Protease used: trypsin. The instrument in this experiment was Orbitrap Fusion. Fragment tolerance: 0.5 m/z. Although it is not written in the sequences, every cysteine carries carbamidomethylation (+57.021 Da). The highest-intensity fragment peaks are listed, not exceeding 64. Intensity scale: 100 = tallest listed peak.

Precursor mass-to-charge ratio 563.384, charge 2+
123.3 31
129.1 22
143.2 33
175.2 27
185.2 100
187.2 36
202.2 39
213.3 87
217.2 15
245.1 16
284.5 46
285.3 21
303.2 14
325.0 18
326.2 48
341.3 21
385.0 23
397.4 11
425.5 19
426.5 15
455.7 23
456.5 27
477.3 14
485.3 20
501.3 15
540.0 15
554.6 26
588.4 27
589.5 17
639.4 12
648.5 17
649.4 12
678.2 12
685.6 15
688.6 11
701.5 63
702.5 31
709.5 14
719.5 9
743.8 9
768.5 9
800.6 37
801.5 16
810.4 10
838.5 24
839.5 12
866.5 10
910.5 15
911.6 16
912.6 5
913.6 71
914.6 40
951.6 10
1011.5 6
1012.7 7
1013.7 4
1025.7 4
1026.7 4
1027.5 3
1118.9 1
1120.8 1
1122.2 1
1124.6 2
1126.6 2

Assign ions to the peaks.
129.1 (y1-H2O) | 185.2 (a2) | 213.3 (b2) | 326.2 (b3) | 397.4 (a4) | 425.5 (b4) | 501.3 (y5) | 554.6 (parent-H2O^2) | 588.4 (y6) | 701.5 (y7) | 702.5 (y7 isotope) | 800.6 (y8) | 801.5 (y8 isotope) | 913.6 (y9) | 914.6 (y9 isotope) | 1012.7 (y10) | 1013.7 (y10 isotope)

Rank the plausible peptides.
- LVLVLSALAVK | near certain, 99%

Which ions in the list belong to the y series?
y5, y6, y7, y8, y9 and y10.

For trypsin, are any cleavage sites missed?
None.

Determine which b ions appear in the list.
b2, b3 and b4.

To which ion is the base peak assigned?
m/z 185.2 is identified as a2, representing the first 2 residues (LV), charge 1+, minus CO.